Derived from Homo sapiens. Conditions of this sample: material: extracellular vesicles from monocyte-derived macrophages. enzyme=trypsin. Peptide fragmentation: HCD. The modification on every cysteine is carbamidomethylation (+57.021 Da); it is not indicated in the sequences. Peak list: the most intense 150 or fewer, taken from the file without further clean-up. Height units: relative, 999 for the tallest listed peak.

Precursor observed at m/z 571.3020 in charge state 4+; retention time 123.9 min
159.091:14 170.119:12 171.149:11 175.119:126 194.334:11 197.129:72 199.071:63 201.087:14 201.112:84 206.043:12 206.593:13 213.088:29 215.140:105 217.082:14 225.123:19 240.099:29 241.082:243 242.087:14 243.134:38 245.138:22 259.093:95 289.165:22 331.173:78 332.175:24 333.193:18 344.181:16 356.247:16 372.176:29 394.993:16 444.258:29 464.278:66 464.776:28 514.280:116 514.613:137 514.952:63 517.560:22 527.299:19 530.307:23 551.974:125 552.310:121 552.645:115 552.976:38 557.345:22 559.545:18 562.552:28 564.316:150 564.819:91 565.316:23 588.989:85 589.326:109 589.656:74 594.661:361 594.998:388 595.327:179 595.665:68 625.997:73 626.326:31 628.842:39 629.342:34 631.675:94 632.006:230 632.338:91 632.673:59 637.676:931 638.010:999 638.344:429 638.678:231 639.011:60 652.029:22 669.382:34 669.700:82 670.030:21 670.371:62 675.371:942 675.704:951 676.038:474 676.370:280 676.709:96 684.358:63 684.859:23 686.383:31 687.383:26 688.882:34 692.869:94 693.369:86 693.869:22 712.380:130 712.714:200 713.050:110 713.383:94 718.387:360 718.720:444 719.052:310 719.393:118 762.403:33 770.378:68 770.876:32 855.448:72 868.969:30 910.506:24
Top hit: [+42.0106]-SELEQLRQEAEQLRNQIR, very high
Formula: C94H160N32O34
Mass error: +0.6 ppm
Share of listed intensity explained: 77%
Organism: Homo sapiens
Residues the ladder does not order: A10-E11, Q12-R14, N15-I17
Ions assigned:
175.119	y1
201.087	EA internal
215.140	EL-CO internal
225.123	EL-H2O internal
241.082	b2-H2O
242.087	b2-H2O isotope
243.134	EL internal
259.093	b2
344.181	a3
372.176	b3
464.278	y7++
464.776	y7++ isotope
514.280	y12+++
514.613	y12+++ isotope
530.307	y4
551.974	y13+++
552.310	y13+++ isotope
552.645	y13+++ 2nd isotope
552.976	y13+++ 3rd isotope
564.316	y9++
564.819	y9++ isotope
565.316	y9++ 2nd isotope
594.661	y14+++
594.998	y14+++ isotope
595.327	y14+++ 2nd isotope
595.665	y14+++ 3rd isotope
628.842	y10++
629.342	y10++ isotope
637.676	y15+++
638.010	y15+++ isotope
638.344	y15+++ 2nd isotope
638.678	y15+++ 3rd isotope
669.382	y5-NH3
675.371	y16+++
675.704	y16+++ isotope
676.038	y16+++ 2nd isotope
676.370	y16+++ 3rd isotope
684.358	y11-NH3++
684.859	y11-NH3++ isotope
692.869	y11++
693.369	y11++ isotope
693.869	y11++ 2nd isotope
718.387	y17+++
718.720	y17+++ isotope
719.052	y17+++ 2nd isotope
719.393	y17+++ 3rd isotope
762.403	y12-NH3++